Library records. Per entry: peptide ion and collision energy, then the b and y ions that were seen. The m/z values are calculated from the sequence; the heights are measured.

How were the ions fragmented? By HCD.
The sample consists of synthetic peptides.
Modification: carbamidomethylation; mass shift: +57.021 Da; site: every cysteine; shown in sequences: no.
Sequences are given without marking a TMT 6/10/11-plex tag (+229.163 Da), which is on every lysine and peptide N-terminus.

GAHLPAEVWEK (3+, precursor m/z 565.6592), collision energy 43
m/z 248.147, i 41, assignment b3++
m/z 287.192, i 12, assignment b1+
m/z 304.690, i 28, assignment b4++
m/z 353.216, i 11, assignment b5++
m/z 358.229, i 62, assignment b2+
m/z 376.276, i 44, assignment y1+
m/z 388.734, i 13, assignment b6++
m/z 453.256, i 6, assignment b7++
m/z 495.288, i 100, assignment b3+
m/z 505.318, i 35, assignment y2+
m/z 608.372, i 29, assignment b4+
m/z 691.398, i 24, assignment y3+
m/z 776.462, i 1, assignment b6+
m/z 790.466, i 6, assignment y4+
m/z 905.504, i 2, assignment b7+
m/z 919.509, i 3, assignment y5+
m/z 990.546, i 3, assignment y6+
m/z 1087.599, i 1, assignment y7+

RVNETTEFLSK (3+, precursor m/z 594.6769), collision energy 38
m/z 193.639, i 2, assignment b1++
m/z 300.195, i 3, assignment b3++
m/z 364.716, i 12, assignment b4++
m/z 376.276, i 38, assignment y1+
m/z 386.271, i 3, assignment b1+
m/z 415.240, i 7, assignment b5++
m/z 463.308, i 100, assignment y2+
m/z 465.764, i 15, assignment b6++
m/z 530.285, i 72, assignment b7++
m/z 576.392, i 54, assignment y3+
m/z 603.819, i 31, assignment b8++
m/z 660.361, i 9, assignment b9++
m/z 703.878, i 4, assignment b10++
m/z 723.460, i 31, assignment y4+
m/z 728.425, i 3, assignment b4+
m/z 829.473, i 3, assignment b5+
m/z 852.503, i 11, assignment y5+
m/z 930.521, i 2, assignment b6+
m/z 953.551, i 5, assignment y6+
m/z 1059.563, i 17, assignment b7+
m/z 1206.632, i 5, assignment b8+

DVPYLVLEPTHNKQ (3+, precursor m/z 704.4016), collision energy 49
m/z 147.076, i 1, assignment y1+
m/z 345.197, i 100, assignment b1+
m/z 378.222, i 5, assignment y4++
m/z 428.746, i 1, assignment y5++
m/z 444.266, i 94, assignment b2+
m/z 504.334, i 13, assignment y2+
m/z 541.318, i 22, assignment b3+
m/z 618.377, i 15, assignment y3+
m/z 704.382, i 53, assignment b4+
m/z 755.436, i 4, assignment y4+
m/z 817.466, i 20, assignment b5+
m/z 856.484, i 1, assignment y5+
m/z 916.534, i 4, assignment b6+
m/z 953.537, i 2, assignment y6+

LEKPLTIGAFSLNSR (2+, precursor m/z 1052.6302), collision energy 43
m/z 175.119, i 55, assignment y1+
m/z 262.151, i 23, assignment y2+
m/z 343.254, i 100, assignment b1+
m/z 376.194, i 13, assignment y3+
m/z 472.297, i 99, assignment b2+
m/z 576.310, i 15, assignment y5+
m/z 627.415, i 14, assignment b7++
m/z 655.926, i 39, assignment b8++
m/z 691.445, i 21, assignment b9++
m/z 723.378, i 7, assignment y6+
m/z 764.979, i 5, assignment b10++
m/z 794.416, i 7, assignment y7+
m/z 829.555, i 27, assignment b3+
m/z 851.437, i 14, assignment y8+
m/z 926.608, i 4, assignment b4+
m/z 964.521, i 8, assignment y9+
m/z 965.574, i 6, assignment b14++
m/z 1039.692, i 7, assignment b5+
m/z 1065.569, i 5, assignment y10+
m/z 1140.739, i 3, assignment b6+
m/z 1178.653, i 3, assignment y11+
m/z 1275.706, i 23, assignment y12+

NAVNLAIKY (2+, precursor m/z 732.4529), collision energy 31
m/z 344.213, i 33, assignment b1+
m/z 415.250, i 47, assignment b2+
m/z 514.319, i 48, assignment b3+
m/z 539.339, i 54, assignment y2+
m/z 628.362, i 40, assignment b4+
m/z 641.916, i 100, assignment b8++
m/z 652.423, i 33, assignment y3+
m/z 741.446, i 46, assignment b5+
m/z 812.483, i 54, assignment b6+
m/z 836.544, i 23, assignment y5+
m/z 925.567, i 36, assignment b7+
m/z 950.587, i 46, assignment y6+
m/z 1049.656, i 25, assignment y7+
m/z 1120.693, i 19, assignment y8+

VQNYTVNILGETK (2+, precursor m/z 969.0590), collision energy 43
m/z 329.239, i 100, assignment b1+
m/z 376.276, i 56, assignment y1+
m/z 457.297, i 79, assignment b2+
m/z 477.323, i 59, assignment y2+
m/z 571.340, i 76, assignment b3+
m/z 606.366, i 13, assignment y3+
m/z 663.387, i 57, assignment y4+
m/z 734.403, i 54, assignment b4+
m/z 776.472, i 40, assignment y5+
m/z 835.451, i 57, assignment b5+
m/z 889.556, i 12, assignment y6+
m/z 934.520, i 24, assignment b6+
m/z 1003.599, i 23, assignment y7+
m/z 1048.562, i 55, assignment b7+
m/z 1102.667, i 9, assignment y8+
m/z 1161.646, i 14, assignment b8+
m/z 1203.715, i 7, assignment y9+
m/z 1274.731, i 6, assignment b9+
m/z 1331.752, i 3, assignment b10+
m/z 1366.778, i 4, assignment y10+
m/z 1480.821, i 2, assignment y11+

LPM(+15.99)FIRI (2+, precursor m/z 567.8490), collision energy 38
m/z 132.102, i 3, assignment y1+
m/z 288.203, i 4, assignment y2+
m/z 343.254, i 100, assignment b1+
m/z 396.725, i 2, assignment y6++
m/z 401.287, i 3, assignment y3+
m/z 440.307, i 4, assignment b2+
m/z 502.302, i 7, assignment b6++
m/z 548.355, i 6, assignment y4+
m/z 587.342, i 14, assignment b3+
m/z 734.411, i 11, assignment b4+
m/z 792.444, i 13, assignment y6+
m/z 847.495, i 3, assignment b5+